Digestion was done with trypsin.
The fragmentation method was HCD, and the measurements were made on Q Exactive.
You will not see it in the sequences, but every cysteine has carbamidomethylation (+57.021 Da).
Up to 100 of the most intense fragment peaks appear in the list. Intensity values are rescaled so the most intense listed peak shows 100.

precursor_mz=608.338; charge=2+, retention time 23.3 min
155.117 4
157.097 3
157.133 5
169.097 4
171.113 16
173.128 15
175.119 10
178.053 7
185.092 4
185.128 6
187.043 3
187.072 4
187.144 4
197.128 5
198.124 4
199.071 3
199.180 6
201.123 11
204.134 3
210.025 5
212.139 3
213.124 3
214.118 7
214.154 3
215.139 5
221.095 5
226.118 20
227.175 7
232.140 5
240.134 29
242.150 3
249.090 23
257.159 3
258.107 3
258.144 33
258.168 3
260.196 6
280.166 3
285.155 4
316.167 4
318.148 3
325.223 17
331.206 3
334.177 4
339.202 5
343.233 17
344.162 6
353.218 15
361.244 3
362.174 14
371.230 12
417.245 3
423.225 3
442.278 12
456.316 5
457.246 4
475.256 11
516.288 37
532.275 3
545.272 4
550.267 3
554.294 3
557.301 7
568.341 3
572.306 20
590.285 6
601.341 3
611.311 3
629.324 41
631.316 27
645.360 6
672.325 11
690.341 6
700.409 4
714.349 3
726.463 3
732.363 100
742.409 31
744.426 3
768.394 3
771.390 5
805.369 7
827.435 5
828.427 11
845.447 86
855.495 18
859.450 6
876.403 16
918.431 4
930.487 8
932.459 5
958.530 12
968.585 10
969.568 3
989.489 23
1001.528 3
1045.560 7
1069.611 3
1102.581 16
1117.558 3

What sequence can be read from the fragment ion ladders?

For precursor m/z 608.338 and charge 2+: neutral mass 1214.661 Da.

y-ion series, C-terminus onward, starting at 19.018 (water plus a proton):
y1 175.119: +156.101 = R
y2 232.140: +57.021 = G
y3 331.206: +99.066 = V
y5 516.288: +185.082 = a mass that would fit A + N, or G + Q
y6 631.316: +115.028 = D
y7 732.363: +101.047 = T
y8 845.447: +113.084 = L/I
y9 958.530: +113.083 = L/I
y10 1045.560: +87.030 = S
y11 1102.581: +57.021 = G
Delta (MH+ - last y): 113.09 = L/I

b fragments, read from the N-terminus, starting with one proton (1.007):
b2 171.113: +170.106 = a mass that would fit A + V, or G + L/I
b3 258.144: +87.031 = S
b4 371.230: +113.086 = L/I

What the steps support is LGSLLTD[gap 185.082]VGR; they leave the rest open. Any L could be I.

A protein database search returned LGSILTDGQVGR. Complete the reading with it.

The gap of 185.082 is GQ, calculated 185.080.
Total: 1214.662 Da calculated, 1214.661 Da from the precursor.

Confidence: 0.99
Explained peaks:
157.097,internal-VG
171.113,b2
173.128,internal-SI-CO
175.119,y1
187.144,internal-LT-CO
197.128,internal-LT-H2O
199.180,internal-IL-CO
201.123,internal-SI
215.139,internal-LT
227.175,internal-IL
232.140,y2
240.134,b3-H2O
258.144,b3
285.155,internal-GQV
331.206,y3
343.233,a4
353.218,b4-H2O
371.230,b4
423.225,y8++
516.288,y5
631.316,y6
714.349,y7-H2O
732.363,y7
827.435,y8-H2O
828.427,y8-NH3
845.447,y8
958.530,y9
1045.560,y10
1102.581,y11
Likely co-fragmented peptide: M[+15.9949]TLLLGPPSSGK, 2+, precursor 608.83. Ions: y2 204.134, b2 249.090, b3 362.174, b4 475.256, y6 572.306, y7 629.324, b6 645.360, y8 742.409, y9 855.495